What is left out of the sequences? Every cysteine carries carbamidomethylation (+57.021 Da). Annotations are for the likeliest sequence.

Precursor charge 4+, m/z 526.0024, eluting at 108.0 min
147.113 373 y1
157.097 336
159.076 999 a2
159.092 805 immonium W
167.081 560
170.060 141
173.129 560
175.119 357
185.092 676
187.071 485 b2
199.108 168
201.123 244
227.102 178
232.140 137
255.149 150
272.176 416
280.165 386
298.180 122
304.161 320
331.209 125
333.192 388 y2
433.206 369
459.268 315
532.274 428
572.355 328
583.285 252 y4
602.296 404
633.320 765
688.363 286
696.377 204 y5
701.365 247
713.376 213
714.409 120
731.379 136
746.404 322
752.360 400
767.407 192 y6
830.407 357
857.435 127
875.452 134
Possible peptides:
- GEPSLPEKDEDHALSYWK [0.90]
Chemical formula: C94H137N23O32
Theoretical neutral mass: 2099.9800 Da
Explained intensity: 27%
From protein: Tyrosine-protein phosphatase non-receptor type 1 (PTPN1, P18031)
Location: 390-407
Organism: Homo sapiens
Residues the ladder does not order: G1-E2, P3-H12, S15-Y16

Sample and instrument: Species of origin: Homo sapiens. Sample details: material: cell line; strain: OVKATE. The proteins had been digested by trypsin. Fragmentation was done with HCD.